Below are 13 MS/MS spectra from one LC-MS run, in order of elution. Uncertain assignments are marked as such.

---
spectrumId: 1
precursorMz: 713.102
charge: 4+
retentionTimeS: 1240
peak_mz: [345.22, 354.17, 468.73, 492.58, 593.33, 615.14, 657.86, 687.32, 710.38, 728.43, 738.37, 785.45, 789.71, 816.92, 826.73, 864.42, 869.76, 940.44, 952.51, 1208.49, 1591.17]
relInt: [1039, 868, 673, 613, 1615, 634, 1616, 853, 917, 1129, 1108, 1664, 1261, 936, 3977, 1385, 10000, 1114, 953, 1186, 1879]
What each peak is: 345.22 y3, 354.17 b3-H2O, 593.33 y12^2+, 657.86 y13^2+, 710.38 b6-H2O, 785.45 y7, 816.92 y16^2+, 826.73 y23^3+, 869.76 y24^3+, 940.44 y18^2+, 952.51 b8-H2O
Call: EIEISRLESC(cam)GTC(cam)EGSGAKPGTK(cam)PTK (0.25); or EIEISRLESC(cam)GTC(cam)EGSGAK(cam)PGTKPTK (0.10); or another sequence or form (0.65)

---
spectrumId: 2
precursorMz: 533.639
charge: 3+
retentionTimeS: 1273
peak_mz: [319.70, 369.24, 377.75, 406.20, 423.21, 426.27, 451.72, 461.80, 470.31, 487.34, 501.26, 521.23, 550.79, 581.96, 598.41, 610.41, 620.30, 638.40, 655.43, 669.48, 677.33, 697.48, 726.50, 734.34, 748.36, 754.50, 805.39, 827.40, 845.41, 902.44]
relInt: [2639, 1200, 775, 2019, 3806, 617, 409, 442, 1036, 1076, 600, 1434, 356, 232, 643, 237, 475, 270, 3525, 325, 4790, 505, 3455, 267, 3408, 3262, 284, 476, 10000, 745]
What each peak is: 319.70 b5-NH3^2+, 369.24 b6-NH3^2+, 377.75 b6^2+, 406.20 y4, 423.21 y9^2+, 426.27 b7^2+, 461.80 b8^2+, 470.31 b4, 521.23 y5, 620.30 y6, 638.40 b5-NH3, 655.43 b5, 677.33 y7, 726.50 a6, 748.36 y8, 754.50 b6, 827.40 y9-H2O, 845.41 y9
Call: RISLK(cam)VPAGVDSGSR (0.70); or another sequence or form (0.30)

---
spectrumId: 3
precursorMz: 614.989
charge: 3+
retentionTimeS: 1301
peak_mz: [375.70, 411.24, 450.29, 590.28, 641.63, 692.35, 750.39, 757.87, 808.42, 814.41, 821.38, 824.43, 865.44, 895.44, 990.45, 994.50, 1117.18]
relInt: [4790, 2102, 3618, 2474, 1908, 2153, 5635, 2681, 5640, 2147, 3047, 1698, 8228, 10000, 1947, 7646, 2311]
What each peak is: 375.70 b6^2+, 750.39 b6, 808.42 y14^2+, 821.38 y7-NH3, 865.44 y15^2+, 895.44 y8, 994.50 y9
Call: INAK(cam)EHVVGWYSTGPK (0.20); or INAKEH(cam)VVGWYSTGPK (0.10); or INAKE(cam)HVVGWYSTGPK (0.05); or another sequence or form (0.65)

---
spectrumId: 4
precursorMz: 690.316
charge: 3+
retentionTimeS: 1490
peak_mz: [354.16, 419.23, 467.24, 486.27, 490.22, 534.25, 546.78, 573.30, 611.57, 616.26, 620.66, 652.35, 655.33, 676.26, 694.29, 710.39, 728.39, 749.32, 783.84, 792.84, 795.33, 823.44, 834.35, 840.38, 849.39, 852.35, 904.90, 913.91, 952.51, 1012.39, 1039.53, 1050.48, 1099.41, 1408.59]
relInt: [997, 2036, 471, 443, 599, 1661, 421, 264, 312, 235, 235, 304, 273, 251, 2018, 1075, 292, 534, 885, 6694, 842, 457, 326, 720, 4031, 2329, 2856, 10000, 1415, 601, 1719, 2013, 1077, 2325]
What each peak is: 354.16 b3-H2O, 419.23 y5, 467.24 b4-H2O, 534.25 y6, 676.26 y7-H2O, 694.29 y7, 710.39 b6-H2O, 728.39 b6, 749.32 y14^2+, 783.84 y15-H2O^2+, 792.84 y15^2+, 795.33 y8, 834.35 y9-H2O, 840.38 y16-H2O^2+, 849.39 y16^2+, 852.35 y9, 904.90 y17-H2O^2+, 913.91 y17^2+, 952.51 b8-H2O, 1012.39 y10, 1039.53 b9-H2O, 1099.41 y11
Call: EIEISRLESC(cam)GTC(cam)N(deam)GSGAK (0.98)

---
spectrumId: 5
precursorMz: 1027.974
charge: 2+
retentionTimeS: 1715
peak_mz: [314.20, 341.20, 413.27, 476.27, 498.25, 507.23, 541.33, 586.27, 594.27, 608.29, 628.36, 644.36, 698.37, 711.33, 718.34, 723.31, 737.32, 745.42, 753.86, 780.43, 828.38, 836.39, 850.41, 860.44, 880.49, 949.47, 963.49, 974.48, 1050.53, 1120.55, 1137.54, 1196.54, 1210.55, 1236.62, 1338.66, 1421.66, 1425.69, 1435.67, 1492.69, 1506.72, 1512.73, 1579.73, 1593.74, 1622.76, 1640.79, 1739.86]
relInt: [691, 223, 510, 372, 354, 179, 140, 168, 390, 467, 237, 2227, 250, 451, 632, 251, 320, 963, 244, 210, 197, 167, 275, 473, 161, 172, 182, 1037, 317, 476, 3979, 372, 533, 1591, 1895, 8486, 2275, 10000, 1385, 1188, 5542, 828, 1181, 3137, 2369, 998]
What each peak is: 507.23 y4, 608.29 y5, 718.34 y12^2+, 737.32 y6, 753.86 y13^2+, 850.41 y7, 963.49 y8, 1050.53 y9, 1210.55 y10, 1435.67 y12, 1506.72 y13, 1593.74 y14
Call: SLTC(cam)SAPQC(cam)SLLETSAC(cam)R(me) (0.60); or SLTC(cam)SAPQC(cam)SLLE(me)TSAC(cam)R (0.25); or another sequence or form (0.15)

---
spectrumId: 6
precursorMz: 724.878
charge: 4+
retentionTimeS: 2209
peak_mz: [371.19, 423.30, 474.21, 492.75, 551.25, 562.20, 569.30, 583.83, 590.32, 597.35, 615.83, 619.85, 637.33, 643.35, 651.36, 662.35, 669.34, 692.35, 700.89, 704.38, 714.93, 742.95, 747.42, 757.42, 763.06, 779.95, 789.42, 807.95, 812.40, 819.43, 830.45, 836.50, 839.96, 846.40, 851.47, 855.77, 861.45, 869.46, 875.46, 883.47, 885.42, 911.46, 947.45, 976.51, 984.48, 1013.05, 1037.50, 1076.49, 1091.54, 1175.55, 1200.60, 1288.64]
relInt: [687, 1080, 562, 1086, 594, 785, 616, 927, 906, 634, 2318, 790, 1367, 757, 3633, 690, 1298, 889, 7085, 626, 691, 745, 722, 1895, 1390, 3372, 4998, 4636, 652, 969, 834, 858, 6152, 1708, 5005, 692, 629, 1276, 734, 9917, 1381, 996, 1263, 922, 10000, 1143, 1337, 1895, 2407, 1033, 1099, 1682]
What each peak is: 423.30 b4, 597.35 b5, 615.83 y10^2+, 651.36 y11^2+, 789.42 y13^2+, 807.95 y14-CH4SO^2+, 839.96 y14^2+, 851.47 y15-CH4SO^2+, 869.46 b8, 883.47 y15^2+, 984.48 b9, 1091.54 y19-NH3^2+
Call: VPIIC(pam)TGNDFSTLYAPLIRDGRM(ox)EK (0.40); or another sequence or form (0.60)

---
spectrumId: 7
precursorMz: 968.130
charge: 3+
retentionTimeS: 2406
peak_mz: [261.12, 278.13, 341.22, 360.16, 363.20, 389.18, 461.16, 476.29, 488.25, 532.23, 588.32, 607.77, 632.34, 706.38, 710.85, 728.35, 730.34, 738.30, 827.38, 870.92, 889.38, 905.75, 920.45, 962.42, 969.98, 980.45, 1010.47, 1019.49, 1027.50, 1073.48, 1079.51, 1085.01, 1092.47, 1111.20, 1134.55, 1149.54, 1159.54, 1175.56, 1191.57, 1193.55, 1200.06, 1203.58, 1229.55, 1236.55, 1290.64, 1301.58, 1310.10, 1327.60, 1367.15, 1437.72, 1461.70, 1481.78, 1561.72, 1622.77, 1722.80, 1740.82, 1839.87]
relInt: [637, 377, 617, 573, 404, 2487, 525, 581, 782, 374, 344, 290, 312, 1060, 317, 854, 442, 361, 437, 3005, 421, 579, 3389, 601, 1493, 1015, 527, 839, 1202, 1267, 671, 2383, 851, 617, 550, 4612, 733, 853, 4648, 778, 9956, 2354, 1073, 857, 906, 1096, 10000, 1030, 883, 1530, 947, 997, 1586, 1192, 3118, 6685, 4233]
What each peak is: 341.22 b4, 461.16 int(TEDD), 710.85 y13-NH3^2+, 870.92 y16^2+, 920.45 y17^2+, 969.98 y18^2+, 1027.50 y19^2+, 1085.01 y20^2+, 1134.55 y10, 1149.54 y21^2+, 1191.57 y11, 1200.06 y22^2+, 1290.64 y12, 1301.58 y24-NH3^2+, 1310.10 y24^2+, 1437.72 y13, 1722.80 y16-H2O, 1740.82 y16, 1839.87 y17
Call: GILGYTEDDVVSTDFVGDNRSSIFD(-h2o)AK (0.40); or GILGYTEDDVVSTDFVGD(-h2o)NRSSIFDAK (0.35); or GILGYTEDDVVSTDFVGDNRS(-h2o)SIFDAK (0.05); or GILGYTEDDVVSTDFVGDNRSS(-h2o)IFDAK (0.05); or another sequence or form (0.15)

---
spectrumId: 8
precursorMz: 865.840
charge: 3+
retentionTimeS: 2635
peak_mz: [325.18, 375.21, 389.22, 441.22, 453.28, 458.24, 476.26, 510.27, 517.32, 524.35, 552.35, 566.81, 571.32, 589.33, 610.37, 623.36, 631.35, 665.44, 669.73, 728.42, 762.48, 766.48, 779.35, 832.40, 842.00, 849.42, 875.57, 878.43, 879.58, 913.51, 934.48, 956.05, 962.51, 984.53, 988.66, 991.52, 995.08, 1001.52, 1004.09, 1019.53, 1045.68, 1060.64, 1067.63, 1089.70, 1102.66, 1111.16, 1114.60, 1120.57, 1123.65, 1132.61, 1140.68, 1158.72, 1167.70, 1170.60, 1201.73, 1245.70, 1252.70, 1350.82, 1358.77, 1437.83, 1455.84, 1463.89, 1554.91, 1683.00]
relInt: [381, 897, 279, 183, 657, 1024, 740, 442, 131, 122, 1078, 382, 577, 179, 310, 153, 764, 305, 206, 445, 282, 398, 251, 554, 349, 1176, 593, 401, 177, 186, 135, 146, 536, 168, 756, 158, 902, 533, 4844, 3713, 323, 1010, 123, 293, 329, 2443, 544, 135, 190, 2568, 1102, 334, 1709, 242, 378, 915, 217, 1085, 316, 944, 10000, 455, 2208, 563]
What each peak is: 375.21 b3, 389.22 y4, 453.28 int(PNIK), 458.24 b4-H2O, 476.26 b4, 510.27 y10^2+, 517.32 y5, 552.35 int(PNIKV), 566.81 y11^2+, 571.32 b5-H2O, 589.33 b5, 610.37 b11-H2O^2+, 623.36 y12^2+, 631.35 y7, 728.42 y14^2+, 832.40 y8-NH3, 842.00 y16^2+, 849.42 y8, 913.51 b8, 962.51 y9, 1004.09 y19^2+, 1019.53 y10, 1060.64 y20^2+, 1102.66 y21-NH3^2+, 1111.16 y21^2+, 1123.65 b10-NH3, 1132.61 y11, 1140.68 b10, 1167.70 y22^2+, 1245.70 y12, 1350.82 b12, 1358.77 y13, 1455.84 y14, 1463.89 b13, 1554.91 y15, 1683.00 y16
Call: NFLTLPNIKVPLILGIW(diox)GGKGQGK (0.90)

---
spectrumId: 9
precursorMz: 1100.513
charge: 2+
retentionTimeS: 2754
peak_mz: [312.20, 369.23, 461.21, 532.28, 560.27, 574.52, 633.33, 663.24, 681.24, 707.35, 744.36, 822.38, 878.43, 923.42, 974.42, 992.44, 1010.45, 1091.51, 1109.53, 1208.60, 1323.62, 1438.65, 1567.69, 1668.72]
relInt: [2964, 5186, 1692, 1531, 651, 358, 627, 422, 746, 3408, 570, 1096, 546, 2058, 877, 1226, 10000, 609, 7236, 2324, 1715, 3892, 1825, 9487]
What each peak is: 312.20 b3, 461.21 y4, 532.28 b5, 560.27 y5, 633.33 b6, 707.35 y6, 744.36 b7-H2O, 822.38 y7, 923.42 y8, 974.42 b9-H2O, 992.44 b9, 1010.45 y9, 1091.51 p-H2O^2+, 1109.53 y10, 1208.60 y11, 1323.62 y12, 1438.65 y13, 1567.69 y14, 1668.72 y15
Call: (fo)-GILGYTEDDVVSTDFVGDNR (0.85); or another sequence or form (0.15)

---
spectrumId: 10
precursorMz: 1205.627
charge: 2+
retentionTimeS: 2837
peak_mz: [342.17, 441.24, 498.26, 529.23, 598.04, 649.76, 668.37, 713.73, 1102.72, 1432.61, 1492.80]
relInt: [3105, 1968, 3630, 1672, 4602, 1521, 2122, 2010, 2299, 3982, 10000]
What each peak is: 342.17 b3, 441.24 b4, 498.26 b5, 668.37 b7, 1492.80 y13
Call: (fo)-ELAVGLGYSPLDSKELLESFSK (0.40); or another sequence or form (0.60)

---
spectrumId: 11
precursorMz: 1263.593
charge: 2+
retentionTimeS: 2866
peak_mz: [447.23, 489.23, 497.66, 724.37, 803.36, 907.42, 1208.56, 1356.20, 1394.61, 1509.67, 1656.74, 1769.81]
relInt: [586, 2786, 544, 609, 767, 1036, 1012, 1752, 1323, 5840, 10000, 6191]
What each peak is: 489.23 y4, 803.36 y6-NH3, 907.42 y7, 1208.56 y10, 1394.61 y12, 1509.67 y13, 1656.74 y14, 1769.81 y15
Call: YFSPVYLFDEGSTISW(diox)IPC(cam)GR (0.40); or another sequence or form (0.60)

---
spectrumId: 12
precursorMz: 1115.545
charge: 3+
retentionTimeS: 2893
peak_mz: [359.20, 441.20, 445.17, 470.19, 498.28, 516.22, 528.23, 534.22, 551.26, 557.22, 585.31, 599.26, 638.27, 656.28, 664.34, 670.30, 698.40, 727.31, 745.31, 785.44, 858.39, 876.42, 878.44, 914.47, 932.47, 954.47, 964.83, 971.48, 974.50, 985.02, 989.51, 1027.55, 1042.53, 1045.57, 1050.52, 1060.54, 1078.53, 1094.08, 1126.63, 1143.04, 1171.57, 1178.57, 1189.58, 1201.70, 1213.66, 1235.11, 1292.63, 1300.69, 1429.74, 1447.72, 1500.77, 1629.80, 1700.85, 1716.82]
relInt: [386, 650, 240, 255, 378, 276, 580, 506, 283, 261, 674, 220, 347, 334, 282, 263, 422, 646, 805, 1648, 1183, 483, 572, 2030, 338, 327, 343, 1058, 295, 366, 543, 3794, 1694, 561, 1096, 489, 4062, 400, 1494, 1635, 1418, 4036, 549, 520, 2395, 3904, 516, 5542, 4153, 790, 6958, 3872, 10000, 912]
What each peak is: 441.20 b4-NH3, 498.28 y4, 528.23 b5-NH3, 534.22 int(IDSW(diox)), 585.31 y5, 698.40 y6, 745.31 b6-H2O, 785.44 y7, 858.39 b7-H2O, 876.42 b7, 914.47 y8, 971.48 b8-H2O, 989.51 b8, 1027.55 y9, 1042.53 b9-H2O, 1060.54 b9, 1078.53 y21^2+, 1126.63 y10, 1143.04 y22^2+, 1171.57 b10-H2O, 1178.57 y23^2+, 1189.58 b10, 1213.66 y11, 1235.11 y24^2+, 1300.69 y12, 1429.74 y13, 1500.77 y14, 1629.80 y15, 1700.85 y16
Call: QTIDSW(diox)ILAEGPDSVAEAESSVLESLSSHVR (0.90)

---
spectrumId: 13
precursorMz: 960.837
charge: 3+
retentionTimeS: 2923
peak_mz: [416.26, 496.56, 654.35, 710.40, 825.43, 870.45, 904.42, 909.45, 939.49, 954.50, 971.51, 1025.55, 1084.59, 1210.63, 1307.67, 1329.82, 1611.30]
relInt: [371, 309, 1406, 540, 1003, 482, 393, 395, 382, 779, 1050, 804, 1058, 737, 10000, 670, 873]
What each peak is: 416.26 y4, 654.35 y12^2+, 710.40 y6, 825.43 y7, 870.45 b7, 971.51 b8, 1025.55 y9, 1084.59 b9, 1210.63 y11, 1307.67 y12
Call: (cam)-IKDEDIVTLVDQFPGQSIDFFGALR (0.15); or IK(cam)DEDIVTLVDQFPGQSIDFFGALR (0.10); or another sequence or form (0.75)

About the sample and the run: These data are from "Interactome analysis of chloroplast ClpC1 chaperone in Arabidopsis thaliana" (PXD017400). Taxon: Arabidopsis thaliana. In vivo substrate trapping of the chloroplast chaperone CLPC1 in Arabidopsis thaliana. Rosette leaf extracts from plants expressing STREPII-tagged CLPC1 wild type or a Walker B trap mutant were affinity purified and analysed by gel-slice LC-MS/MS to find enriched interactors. Sample details: material: rosette leaf, StrepTactin affinity eluate. Digestion of the proteins employed trypsin. The spectra were recorded on Q Exactive.